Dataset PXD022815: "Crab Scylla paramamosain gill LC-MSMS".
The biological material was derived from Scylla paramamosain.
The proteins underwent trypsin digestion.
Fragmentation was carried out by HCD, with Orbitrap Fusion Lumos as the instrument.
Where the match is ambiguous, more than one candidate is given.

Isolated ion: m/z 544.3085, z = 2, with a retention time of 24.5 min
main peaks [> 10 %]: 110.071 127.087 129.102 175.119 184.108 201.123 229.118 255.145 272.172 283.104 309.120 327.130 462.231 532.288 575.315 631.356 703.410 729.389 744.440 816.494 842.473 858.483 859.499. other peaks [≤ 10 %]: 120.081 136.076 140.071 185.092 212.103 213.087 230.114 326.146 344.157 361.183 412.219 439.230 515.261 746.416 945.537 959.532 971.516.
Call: VELK[Carbamyl]ITGER
Estimated confidence: probable
Formula: C46H82N14O16
Theoretical neutral mass: 1086.6033 Da
Precursor error: -0.8 ppm
Bonds covered: 6 of 8
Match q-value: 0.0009
Interpreted peaks:
- y5+, 575.315
- y4+, 462.231
- b2+, 229.118
- a2+, 201.123
- y1+, 175.119
- y7-NH3+, 842.473
- y6-NH3+, 729.389
- y7+, 859.499
- y8-NH3+, 971.516
- y3+, 361.183
- y6+, 746.416
- y3-NH3+, 344.157